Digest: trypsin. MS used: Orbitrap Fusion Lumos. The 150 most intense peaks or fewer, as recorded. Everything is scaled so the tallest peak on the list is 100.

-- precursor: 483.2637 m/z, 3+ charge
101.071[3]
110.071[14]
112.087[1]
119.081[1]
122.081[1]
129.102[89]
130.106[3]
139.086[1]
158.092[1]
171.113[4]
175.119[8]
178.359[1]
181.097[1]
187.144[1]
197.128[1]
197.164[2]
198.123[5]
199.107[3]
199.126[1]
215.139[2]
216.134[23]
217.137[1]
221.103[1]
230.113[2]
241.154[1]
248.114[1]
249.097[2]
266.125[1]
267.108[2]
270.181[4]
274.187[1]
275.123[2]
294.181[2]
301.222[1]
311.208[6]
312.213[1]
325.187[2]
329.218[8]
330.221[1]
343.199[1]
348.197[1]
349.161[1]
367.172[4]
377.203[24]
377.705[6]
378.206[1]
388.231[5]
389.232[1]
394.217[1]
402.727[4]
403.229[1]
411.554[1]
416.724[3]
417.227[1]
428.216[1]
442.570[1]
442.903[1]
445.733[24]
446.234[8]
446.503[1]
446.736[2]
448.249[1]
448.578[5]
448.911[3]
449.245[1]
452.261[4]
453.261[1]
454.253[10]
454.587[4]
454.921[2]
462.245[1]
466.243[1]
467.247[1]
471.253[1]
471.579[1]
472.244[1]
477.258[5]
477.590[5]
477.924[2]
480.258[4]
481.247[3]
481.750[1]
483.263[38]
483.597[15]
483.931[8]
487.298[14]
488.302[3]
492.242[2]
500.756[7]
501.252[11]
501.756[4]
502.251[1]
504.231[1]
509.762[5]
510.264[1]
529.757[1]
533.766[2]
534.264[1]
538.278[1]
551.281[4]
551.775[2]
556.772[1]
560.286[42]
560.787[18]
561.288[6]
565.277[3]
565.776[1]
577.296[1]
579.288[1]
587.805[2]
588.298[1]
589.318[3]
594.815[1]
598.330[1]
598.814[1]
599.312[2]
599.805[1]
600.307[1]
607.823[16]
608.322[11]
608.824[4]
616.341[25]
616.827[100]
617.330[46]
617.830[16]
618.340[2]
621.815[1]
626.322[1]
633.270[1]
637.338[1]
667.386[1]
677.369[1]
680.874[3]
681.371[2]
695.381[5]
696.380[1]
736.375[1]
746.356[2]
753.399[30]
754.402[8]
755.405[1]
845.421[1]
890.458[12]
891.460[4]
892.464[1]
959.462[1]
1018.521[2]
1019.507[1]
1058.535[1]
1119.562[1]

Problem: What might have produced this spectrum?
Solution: SKLTQHHEVNVR [99%]

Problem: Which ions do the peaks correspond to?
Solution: 101.071 (immonium Q), 110.071 (immonium H), 112.087 (immonium R-NH3), 158.092 (y1-NH3), 175.119 (y1), 187.144 (int(LT-CO)), 197.128 (int(LT-H2O)), 198.123 (b2-H2O), 199.107 (b2-NH3), 199.126 (b2-H2O 13C), 215.139 (int(LT)), 216.134 (b2), 217.137 (b2 13C), 230.113 (int(TQ)), 249.097 (int(HE-H2O)), 266.125 (int(QH)), 267.108 (int(HE)), 274.187 (y2), 275.123 (int(HH)), 301.222 (a3), 311.208 (b3-H2O), 312.213 (b3-H2O 13C), 325.187 (int(LTQ-H2O)), 329.218 (b3), 330.221 (b3 13C), 343.199 (int(LTQ)), 348.197 (b6²⁺), 349.161 (int(TQH-H2O)), 367.172 (int(TQH)), 377.203 (y6²⁺), 377.705 (y6²⁺ 13C), 378.206 (y6²⁺ 13C2), 388.231 (y3), 389.232 (y3 13C), 411.554 (y10³⁺), 416.724 (b7²⁺), 417.227 (b7²⁺ 13C), 445.733 (y7²⁺), 446.234 (y7²⁺ 13C), 446.736 (y7²⁺ 13C2), 454.253 (y11³⁺), 454.587 (y11³⁺ 13C), 454.921 (y11³⁺ 13C2), 472.244 (b8-H2O²⁺), 477.258 (precursor-H2O³⁺), 477.590 (precursor-NH3³⁺), 477.924 (precursor-NH3³⁺ 13C), 480.258 (int(LTQH)), 481.247 (b8²⁺), 481.750 (b8²⁺ 13C), 483.263 (precursor³⁺), 483.597 (precursor³⁺ 13C), 483.931 (precursor³⁺ 13C2), 487.298 (y4), 488.302 (y4 13C), 500.756 (y8-H2O²⁺), 501.252 (y8-NH3²⁺), 501.756 (y8-NH3²⁺ 13C), 504.231 (int(TQHH)), 509.762 (y8²⁺), 510.264 (y8²⁺ 13C), 551.281 (y9-H2O²⁺), 551.775 (y9-NH3²⁺), 560.286 (y9²⁺), 560.787 (y9²⁺ 13C), 561.288 (y9²⁺ 13C2), 579.288 (b10-NH3²⁺), 587.805 (b10²⁺), 598.330 (y5-H2O), 599.312 (y5-NH3), 607.823 (y10-H2O²⁺), 608.322 (y10-H2O²⁺ 13C), 608.824 (y10-H2O²⁺ 13C2), 616.341 (y5), 616.827 (y10²⁺), 617.330 (y10²⁺ 13C), 617.830 (y10²⁺ 13C2), 637.338 (b11²⁺), 667.386 (a6), 677.369 (b6-H2O), 680.874 (y11²⁺), 681.371 (y11²⁺ 13C), 695.381 (b6), 696.380 (b6 13C), 736.375 (y6-NH3), 753.399 (y6), 754.402 (y6 13C), 755.405 (y6 13C2), 890.458 (y7), 891.460 (y7 13C), 892.464 (y7 13C2), 1018.521 (y8), 1119.562 (y9)